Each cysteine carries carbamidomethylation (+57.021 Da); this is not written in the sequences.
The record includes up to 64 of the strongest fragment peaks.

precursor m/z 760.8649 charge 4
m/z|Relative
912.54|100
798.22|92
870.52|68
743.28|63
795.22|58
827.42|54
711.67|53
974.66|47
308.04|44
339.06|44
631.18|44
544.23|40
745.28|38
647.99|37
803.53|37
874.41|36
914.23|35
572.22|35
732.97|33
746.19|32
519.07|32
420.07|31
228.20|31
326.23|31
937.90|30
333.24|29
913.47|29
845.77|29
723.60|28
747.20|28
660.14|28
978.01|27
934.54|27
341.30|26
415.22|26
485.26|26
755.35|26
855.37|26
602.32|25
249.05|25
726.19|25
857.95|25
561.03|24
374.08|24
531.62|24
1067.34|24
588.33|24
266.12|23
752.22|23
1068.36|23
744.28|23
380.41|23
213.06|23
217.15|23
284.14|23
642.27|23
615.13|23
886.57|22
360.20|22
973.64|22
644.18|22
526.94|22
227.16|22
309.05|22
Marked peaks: 795.22 -> y13^2 | 827.42 -> y20^3 | 711.67 -> y17^3 | 631.18 -> y5 | 544.23 -> b5-H2O or y9^2 | 803.53 -> y19^3 | 874.41 -> y7 | 978.01 -> b16^2 | 415.22 -> b4-H2O | 380.41 -> y6^2 | 213.06 -> b2-H2O | 284.14 -> b3-H2O | 973.64 -> y8
Sequence: ETAMEAFEHQDYPFEELVDKLELTR
Est. probability: 99%
Elemental formula: C135H202N32O46S; Calculated monoisotopic mass: 3039.4172 Da; Intensity explained: 22%; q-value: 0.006; Protein match: Plipastatin synthase subunit C (ppsC, P39847); Precursor neutral mass: 3039.430 Da

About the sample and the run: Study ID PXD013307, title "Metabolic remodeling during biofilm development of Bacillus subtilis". In terms of species, the sample is from Bacillus subtilis subsp. subtilis NCIB 3610 = ATCC 6051 = DSM 10. Conditions of this sample: strain: NCIB 3610; material: pellicle biofilm cells; time: 32 h. enzyme=trypsin. Fragmentation was carried out by HCD. Expect fragment mass errors of up to 0.5 m/z.